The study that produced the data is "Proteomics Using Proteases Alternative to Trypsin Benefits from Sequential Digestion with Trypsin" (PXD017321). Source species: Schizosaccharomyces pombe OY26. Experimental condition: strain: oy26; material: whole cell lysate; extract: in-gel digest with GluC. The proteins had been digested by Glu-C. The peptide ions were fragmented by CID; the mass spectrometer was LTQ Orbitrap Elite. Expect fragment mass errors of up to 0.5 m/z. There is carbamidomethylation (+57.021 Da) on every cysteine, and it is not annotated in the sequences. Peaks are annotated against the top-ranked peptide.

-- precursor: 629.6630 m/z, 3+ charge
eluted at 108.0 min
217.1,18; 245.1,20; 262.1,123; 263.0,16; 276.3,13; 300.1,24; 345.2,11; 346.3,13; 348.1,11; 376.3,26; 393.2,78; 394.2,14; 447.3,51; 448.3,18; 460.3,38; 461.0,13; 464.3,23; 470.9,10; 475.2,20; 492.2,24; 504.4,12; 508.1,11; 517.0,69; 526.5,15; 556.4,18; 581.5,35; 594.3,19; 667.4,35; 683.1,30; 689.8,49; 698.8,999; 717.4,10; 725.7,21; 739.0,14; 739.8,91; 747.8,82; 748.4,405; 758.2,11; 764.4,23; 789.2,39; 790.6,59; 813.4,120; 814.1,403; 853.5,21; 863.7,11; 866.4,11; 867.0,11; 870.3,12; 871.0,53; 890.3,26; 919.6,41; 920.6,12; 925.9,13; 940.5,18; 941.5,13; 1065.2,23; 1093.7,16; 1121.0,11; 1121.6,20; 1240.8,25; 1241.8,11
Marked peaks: 698.8 y11++; 262.1 b2; 813.4 y13++; 739.8 y12-NH3++; 747.8 y12++; 393.2 b3; 517.0 y8++; 919.6 y7; 460.3 y7++; 581.5 y9++; 492.2 b4; 464.3 a4; 475.2 b4-NH3; 245.1 b2-NH3; 394.2 b3 isotope; 920.6 y7 isotope
Ranking:
1) FNMVFSEIPLRLFHH, 99%
Modified residues: none; Explained intensity: 51%; Cleavages seen: 6 of 14; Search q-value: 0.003; From protein: Bifunctional purine biosynthesis protein ade10 (ade10, O74928); Organism: Schizosaccharomyces pombe; Precursor neutral mass: 1885.967 Da; Stretches of unproven order: F1-N2, F5-S6, P9-H15